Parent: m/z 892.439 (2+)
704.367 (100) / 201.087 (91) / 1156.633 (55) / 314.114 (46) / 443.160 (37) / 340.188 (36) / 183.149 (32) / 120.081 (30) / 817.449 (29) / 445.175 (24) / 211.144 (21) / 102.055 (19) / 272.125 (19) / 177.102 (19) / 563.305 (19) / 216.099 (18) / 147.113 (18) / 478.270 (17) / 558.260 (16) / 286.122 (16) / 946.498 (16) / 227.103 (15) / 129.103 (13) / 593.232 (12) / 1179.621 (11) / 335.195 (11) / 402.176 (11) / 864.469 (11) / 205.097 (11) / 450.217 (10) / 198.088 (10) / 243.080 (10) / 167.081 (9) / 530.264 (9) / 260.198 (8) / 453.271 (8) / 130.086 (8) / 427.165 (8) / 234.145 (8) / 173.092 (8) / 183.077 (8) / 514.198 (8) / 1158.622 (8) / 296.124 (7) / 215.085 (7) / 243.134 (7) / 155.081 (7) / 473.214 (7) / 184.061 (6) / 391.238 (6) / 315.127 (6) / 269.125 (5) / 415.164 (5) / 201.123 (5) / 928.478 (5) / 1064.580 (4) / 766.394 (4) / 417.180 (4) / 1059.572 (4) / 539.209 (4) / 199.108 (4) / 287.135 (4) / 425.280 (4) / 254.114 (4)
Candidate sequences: {"[Gln->pyro-Glu]-QMAEANPIELPESMIK": 0.99}
Elemental formula: C77H126N18O26S2
Share of listed intensity explained: 53%
Backbone bonds with an ion: 13 of 15
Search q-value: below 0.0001
Protein match: Trigger factor (tig, A0AA87TGH7)
Order taken from the database: Q1-M2, P11-E12
Peak annotations: immonium E 102.055; y1-H2O+ 129.103; y1-NH3+ 130.086; y1+ 147.113; a2+ 215.085; b2+ 243.080; internal AEA-H2O 254.114; y2+ 260.198; internal AEA 272.125; a3+ 286.122; b3+ 314.114; internal PIE 340.188; y3+ 391.238; a4+ 415.164; b4+ 443.160; internal PESM 445.175; internal PIEL 453.271; y4+ 478.270; b5+ 514.198; internal PESMI 558.260; y6+ 704.367; y7+ 817.449; y8-H2O+ 928.478; y8+ 946.498; y9+ 1059.572; y10+ 1156.633
Probable co-eluting peptide: GFNTAINSLTSILDTSK/2 at m/z 891.47, with b2+ 205.097; y2+ 234.145; y3+ 335.195; y4+ 450.217; y5+ 563.305; y8+ 864.469; y10+ 1064.580

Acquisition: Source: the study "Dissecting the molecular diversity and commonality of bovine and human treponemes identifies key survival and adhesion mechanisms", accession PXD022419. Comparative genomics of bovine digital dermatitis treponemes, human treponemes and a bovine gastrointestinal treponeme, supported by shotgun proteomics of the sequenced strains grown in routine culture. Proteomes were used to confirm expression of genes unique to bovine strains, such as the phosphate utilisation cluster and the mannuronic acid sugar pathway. The proteins underwent trypsin digestion. The peptides were measured on Q Exactive.